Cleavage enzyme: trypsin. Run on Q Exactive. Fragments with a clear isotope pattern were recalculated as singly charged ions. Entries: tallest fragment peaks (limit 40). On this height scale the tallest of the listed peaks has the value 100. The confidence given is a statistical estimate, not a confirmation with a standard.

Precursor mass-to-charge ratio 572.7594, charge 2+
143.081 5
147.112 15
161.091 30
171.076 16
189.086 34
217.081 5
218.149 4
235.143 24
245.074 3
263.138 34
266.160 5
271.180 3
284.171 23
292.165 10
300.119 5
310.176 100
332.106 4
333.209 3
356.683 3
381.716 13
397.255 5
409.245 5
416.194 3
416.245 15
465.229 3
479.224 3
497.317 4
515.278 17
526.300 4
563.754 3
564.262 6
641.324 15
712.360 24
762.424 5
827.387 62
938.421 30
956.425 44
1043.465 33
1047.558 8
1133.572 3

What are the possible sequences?
TSEDADELHK
Conf.: high, 99%

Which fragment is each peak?
y1 147.112
y2 284.171
y3 397.255
y4 526.300
y5 641.324
y6 712.360
y6^2 356.683
y7 827.387
y8 956.425
y9 1043.465
b2 189.086
y2-H2O 266.160
y8-H2O 938.421
b2-H2O 171.076
b3-H2O 300.119
a2 161.091
parent-H2O^2 563.754
SE internal 217.081
ED internal 245.074
SED internal 332.106

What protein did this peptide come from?
Nuclear pore complex protein Nup50 (NUP50, Q9UKX7), residues 451 to 460.

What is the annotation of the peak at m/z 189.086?
Peak at m/z 189.086, assigned b2: the first 2 residues (TS), charge 1+.

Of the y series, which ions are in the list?
y1, y2, y3, y4, y5, y6, y7, y8 and y9.

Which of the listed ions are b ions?
b2.